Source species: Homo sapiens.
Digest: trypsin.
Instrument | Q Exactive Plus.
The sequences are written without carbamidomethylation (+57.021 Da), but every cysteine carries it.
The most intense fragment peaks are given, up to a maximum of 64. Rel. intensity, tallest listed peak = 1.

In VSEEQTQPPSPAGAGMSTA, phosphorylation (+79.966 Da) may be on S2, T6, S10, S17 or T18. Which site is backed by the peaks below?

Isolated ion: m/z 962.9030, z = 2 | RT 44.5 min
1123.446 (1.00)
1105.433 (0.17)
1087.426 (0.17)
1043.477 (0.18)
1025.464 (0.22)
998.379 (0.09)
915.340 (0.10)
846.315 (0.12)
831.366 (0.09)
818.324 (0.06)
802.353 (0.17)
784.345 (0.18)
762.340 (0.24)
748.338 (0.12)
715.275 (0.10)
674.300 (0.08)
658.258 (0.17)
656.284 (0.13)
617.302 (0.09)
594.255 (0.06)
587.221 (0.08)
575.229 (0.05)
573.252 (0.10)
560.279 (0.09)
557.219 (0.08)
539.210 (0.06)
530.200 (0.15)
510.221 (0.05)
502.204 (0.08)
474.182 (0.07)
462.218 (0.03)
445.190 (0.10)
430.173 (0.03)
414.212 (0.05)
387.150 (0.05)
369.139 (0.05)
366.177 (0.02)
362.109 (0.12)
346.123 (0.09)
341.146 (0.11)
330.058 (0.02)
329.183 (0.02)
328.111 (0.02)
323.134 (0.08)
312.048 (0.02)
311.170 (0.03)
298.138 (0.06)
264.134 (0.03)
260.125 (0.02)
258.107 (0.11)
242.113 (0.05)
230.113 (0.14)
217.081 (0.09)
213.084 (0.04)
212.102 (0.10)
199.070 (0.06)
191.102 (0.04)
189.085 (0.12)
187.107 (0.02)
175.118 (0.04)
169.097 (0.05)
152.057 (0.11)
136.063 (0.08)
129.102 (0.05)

The modification must be on S10, not on T6, to fit b6 at 674.300, b7 at 802.353 and y12 at 1123.446. y7 at 594.255 and y9 at 762.340: consistent with S10, not with S17. It is S10, and not S2, that fits b4 at 445.190, b7 at 802.353 and y12 at 1123.446. VSEEQTQPPS[+79.9663]PAGAGMSTA, modified at S10.

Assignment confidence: almost certain
Peak assignments: 191.10 is y2, 594.26 is y7, 762.34 is y9, 1123.45 is y12, 187.11 is b2, 445.19 is b4, 573.25 is b5, 674.30 is b6, 802.35 is b7, 260.13 is y3-H2O, 831.37 is y10-H3PO4, 1025.46 is y12-H3PO4, 1105.43 is y12-H2O, 169.10 is b2-H2O, 298.14 is b3-H2O, 656.28 is b6-H2O, 784.35 is b7-H2O, 189.09 is int ST, 199.07 is int SE-H2O, 212.10 is int QT-H2O, 217.08 is int SE, 230.11 is int QT, 258.11 is int EQ, 328.11 is int SEE-H2O, 346.12 is int SEE, 362.11 is int PPS[+79.9663], 369.14 is int EEQ-H2O, 387.15 is int EEQ, 474.18 is int SEEQ, 530.20 is int PPS[+79.9663]PA, 587.22 is int PPS[+79.9663]PAG